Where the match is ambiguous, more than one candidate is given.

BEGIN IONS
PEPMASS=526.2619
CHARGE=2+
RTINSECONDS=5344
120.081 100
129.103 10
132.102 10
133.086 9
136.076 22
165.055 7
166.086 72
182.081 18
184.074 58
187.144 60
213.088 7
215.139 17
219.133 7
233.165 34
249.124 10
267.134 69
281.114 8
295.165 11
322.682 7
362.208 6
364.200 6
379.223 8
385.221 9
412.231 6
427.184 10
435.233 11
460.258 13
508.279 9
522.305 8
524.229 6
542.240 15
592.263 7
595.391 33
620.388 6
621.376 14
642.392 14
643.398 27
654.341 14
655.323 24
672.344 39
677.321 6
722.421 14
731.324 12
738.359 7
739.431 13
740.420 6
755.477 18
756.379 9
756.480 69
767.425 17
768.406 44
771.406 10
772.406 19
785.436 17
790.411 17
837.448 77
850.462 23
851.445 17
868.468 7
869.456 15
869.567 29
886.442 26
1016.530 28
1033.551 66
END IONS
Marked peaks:
y1 +F: 166.09
y2 +D: 281.11
y5 +PDV: 592.26
b4: 460.26
b6 +PD: 672.34
b7 +V: 771.41
b8 +D: 886.44
b6-H2O: 654.34
b6-NH3: 655.32
int(PDVD): 427.18
imm. F: 120.08
Interpretation: KISMPDVDF [99%]
Chemical formula: C47H74N10O15S
Monoisotopic mass: 1050.5056 Da
Error: +3.5 ppm
Bond coverage: 4 of 8
Protein: Neuroblast differentiation-associated protein AHNAK (AHNAK, Q09666)

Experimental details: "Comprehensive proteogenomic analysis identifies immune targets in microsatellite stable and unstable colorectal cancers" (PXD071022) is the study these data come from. Sampled organism(s): Homo sapiens. Sample conditions: material: primary tumor tissue (colon); clinical group: gastrointestinal stromal tumor; extract: HLA class I peptides (W6/32 immunoprecipitation). The spectra come from peptides that were not subjected to protease digestion. What were the spectra measured on? Orbitrap Ascend.